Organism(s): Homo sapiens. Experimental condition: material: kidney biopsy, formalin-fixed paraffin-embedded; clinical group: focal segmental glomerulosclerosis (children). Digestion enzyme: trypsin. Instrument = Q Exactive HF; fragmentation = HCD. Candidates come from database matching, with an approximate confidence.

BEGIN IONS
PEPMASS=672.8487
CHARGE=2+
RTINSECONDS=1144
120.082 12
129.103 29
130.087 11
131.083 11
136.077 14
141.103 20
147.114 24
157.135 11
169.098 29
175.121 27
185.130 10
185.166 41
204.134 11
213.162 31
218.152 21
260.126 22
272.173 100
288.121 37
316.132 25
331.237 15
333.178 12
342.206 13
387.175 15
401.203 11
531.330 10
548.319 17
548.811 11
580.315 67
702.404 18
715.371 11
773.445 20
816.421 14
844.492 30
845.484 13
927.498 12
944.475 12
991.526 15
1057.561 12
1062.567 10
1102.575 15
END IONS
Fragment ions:
131.083,a1
175.121,y1
260.126,a2
272.173,y2
288.121,b2
401.203,b3
715.371,y6
816.421,y7
944.475,y8
1057.561,y9
Leading candidate: (cam)-TELQTITNDPR (confidence 40%); TE(cam)LQTITNDPR (confidence 35%); something unlisted (confidence 25%)
Measured neutral mass: 1343.683 Da